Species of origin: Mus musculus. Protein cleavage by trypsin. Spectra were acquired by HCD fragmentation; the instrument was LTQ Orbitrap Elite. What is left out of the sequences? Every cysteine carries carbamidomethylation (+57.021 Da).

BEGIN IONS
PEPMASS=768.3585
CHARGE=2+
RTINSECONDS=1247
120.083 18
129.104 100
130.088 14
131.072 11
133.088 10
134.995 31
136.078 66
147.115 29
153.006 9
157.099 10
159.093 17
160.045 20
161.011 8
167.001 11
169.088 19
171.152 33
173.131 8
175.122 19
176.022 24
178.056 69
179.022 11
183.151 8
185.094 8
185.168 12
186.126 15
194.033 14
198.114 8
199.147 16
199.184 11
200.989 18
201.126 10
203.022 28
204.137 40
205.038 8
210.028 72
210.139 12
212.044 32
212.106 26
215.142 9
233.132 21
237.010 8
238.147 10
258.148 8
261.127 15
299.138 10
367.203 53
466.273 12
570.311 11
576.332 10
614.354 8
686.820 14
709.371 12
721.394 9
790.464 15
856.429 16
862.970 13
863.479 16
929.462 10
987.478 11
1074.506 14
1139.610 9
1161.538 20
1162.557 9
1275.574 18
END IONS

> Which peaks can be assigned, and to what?
ion	m/z
immonium F	120.083
y1-H2O	129.104
y1-NH3	130.088
immonium Y	136.078
y1	147.115
y2-H2O	186.126
y2	204.137
a2	233.132
b2	261.127
int PNS	299.138
y3	367.203
y4	466.273
y12++	686.820
y7	856.429
y8	987.478
y9	1074.506
y10	1161.538
y11	1275.574

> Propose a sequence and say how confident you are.
1) YPNSSMFNEVYGK (0.90)

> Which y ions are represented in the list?
y1, y2, y3, y4, y7, y8, y9, y10, y11 and y12.

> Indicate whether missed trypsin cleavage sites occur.
No, none.

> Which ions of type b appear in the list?
b2.

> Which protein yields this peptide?
Nonsense-mediated mRNA decay factor SMG7 (Smg7, Q5RJH6), residues 945 to 957.